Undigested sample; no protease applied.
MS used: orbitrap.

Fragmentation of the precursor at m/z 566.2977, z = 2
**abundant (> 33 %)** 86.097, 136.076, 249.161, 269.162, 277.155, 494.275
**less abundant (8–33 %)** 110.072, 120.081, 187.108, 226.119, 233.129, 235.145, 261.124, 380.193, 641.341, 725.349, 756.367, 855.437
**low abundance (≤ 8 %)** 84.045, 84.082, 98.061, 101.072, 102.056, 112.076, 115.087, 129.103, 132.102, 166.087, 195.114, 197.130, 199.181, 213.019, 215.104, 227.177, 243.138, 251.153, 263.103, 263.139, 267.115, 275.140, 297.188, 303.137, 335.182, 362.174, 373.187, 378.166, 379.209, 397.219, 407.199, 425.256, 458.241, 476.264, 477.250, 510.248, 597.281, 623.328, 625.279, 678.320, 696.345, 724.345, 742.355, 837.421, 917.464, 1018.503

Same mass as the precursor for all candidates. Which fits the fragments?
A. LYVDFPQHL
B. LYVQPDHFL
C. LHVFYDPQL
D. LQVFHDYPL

Choice A (LYVDFPQHL). Count the b and y ions that match: 9 for A, 5 for B, 3 for C and 2 for D.

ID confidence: 99%
Labelled peaks:
  132.102 y1
  269.162 y2
  397.219 y3
  494.275 y4
  641.341 y5
  756.367 y6
  855.437 y7
  1018.503 y8
  277.155 b2
  251.153 y2-H2O
  379.209 y3-H2O
  380.193 y3-NH3
  476.264 y4-H2O
  477.250 y4-NH3
  837.421 y7-H2O
  249.161 a2
  187.108 internal VD-CO
  215.104 internal VD
  226.119 internal PQ
  235.145 internal YV-CO
  263.103 internal DF
  263.139 internal YV
  362.174 internal VDF
  373.187 internal FPQ
  378.166 internal YVD
  510.248 internal FPQH
  84.045 imm(Q-NH3)
  86.097 imm(L/I)
  101.072 imm(Q)
  110.072 imm(H)
  120.081 imm(F)
  136.076 imm(Y)